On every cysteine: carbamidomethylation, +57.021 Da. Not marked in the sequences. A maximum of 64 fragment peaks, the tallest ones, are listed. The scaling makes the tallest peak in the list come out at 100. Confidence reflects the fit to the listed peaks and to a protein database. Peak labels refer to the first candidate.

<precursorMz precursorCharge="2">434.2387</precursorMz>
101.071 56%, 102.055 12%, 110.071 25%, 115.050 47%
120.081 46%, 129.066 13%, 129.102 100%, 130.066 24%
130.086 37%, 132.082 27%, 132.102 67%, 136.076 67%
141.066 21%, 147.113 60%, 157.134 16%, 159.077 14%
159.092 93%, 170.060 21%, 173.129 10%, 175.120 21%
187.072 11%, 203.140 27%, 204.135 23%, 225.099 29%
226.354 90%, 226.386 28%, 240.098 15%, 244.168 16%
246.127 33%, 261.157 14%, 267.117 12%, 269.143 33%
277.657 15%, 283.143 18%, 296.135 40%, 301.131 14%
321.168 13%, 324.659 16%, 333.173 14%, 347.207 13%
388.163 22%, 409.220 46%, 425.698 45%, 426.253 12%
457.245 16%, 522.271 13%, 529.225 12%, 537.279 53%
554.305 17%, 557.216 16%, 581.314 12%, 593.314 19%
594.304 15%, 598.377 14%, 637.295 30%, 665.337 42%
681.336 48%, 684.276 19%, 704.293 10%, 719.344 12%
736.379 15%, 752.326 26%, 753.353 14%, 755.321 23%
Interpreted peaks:
ion	m/z
y1 +L	132.102
y2 +A	203.140
b2 +SH	225.099
b3 +A	296.135
b4 +I	409.220
b5 +Q	537.279
b5++	269.143
b6 +Q	665.337
b6++	333.173
b7 +A	736.379
b6-NH3++	324.659
b7-NH3	719.344
Q immonium	101.071
H immonium	110.071
First choice: SHAIQQAL
How sure: 70%
Alternatives: SHALQQAL - 25%
The sequence fits with Ile and with Leu.
Observed mass: 866.463 Da

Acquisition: This sample is of Homo sapiens origin. The study tests whether a molecular glue-based PROTAC (CV2a), linking a 14-3-3/ERα stabilizer to a VHL ligand, stabilizes the 14-3-3/ERα complex in cells. MCF7 cells were treated with vehicle (DMSO) or 10 µM CV2a for 6 or 24 h, and endogenous 14-3-3 was immunoprecipitated and its interactors were profiled by label-free LC-MS/MS. Sample details: strain: MCF7; material: cells; extract: pan-14-3-3 immunoprecipitation. Proteolytic enzyme: trypsin. MS2 spectra: HCD, acquired on Orbitrap Exploris 480.